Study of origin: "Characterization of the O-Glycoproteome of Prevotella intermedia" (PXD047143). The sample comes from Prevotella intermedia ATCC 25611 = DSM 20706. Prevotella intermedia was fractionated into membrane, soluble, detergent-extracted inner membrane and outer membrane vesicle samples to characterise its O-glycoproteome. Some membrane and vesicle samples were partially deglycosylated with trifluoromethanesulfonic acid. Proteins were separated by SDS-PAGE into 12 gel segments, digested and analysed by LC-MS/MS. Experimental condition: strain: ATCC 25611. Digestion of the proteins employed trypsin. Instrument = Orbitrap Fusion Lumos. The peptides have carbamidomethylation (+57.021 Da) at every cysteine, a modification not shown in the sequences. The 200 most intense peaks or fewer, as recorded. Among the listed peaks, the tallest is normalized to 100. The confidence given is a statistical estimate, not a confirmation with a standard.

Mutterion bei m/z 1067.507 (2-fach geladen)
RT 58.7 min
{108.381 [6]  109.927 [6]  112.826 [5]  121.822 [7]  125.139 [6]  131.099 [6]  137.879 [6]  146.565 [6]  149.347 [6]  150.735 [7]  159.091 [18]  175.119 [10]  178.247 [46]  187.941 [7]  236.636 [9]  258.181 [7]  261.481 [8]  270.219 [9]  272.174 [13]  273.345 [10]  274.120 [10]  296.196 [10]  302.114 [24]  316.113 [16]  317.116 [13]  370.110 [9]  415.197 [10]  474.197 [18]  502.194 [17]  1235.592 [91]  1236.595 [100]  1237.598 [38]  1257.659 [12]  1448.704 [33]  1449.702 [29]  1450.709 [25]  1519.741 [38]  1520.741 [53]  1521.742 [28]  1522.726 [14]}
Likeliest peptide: AEDWIAGGVPITMMMNIER
Probability correct: 0.90
PTMs: none | Theoretical neutral mass: 2133.0057 Da | Intensity explained: 66% | Protein: Pyrophosphate--fructose 6-phosphate 1-phosphotransferase (pfp, A0A2M8TLD3) | Position in protein: 464-482 | Observed mass: 2132.999 Da | Residues the ladder does not order: A1-D3, G7-V9, P10-E18
Annotation: immonium W 159.091 | y1+ 175.119 | b3+ 316.113 | internal DWI 415.197 | a4+ 474.197 | b4+ 502.194 | y10+ 1235.592 | y10+ iso1 1236.595 | y10+ iso2 1237.598 | y13+ 1448.704 | y13+ iso1 1449.702 | y13+ iso2 1450.709 | y14+ 1519.741 | y14+ iso1 1520.741 | y14+ iso2 1521.742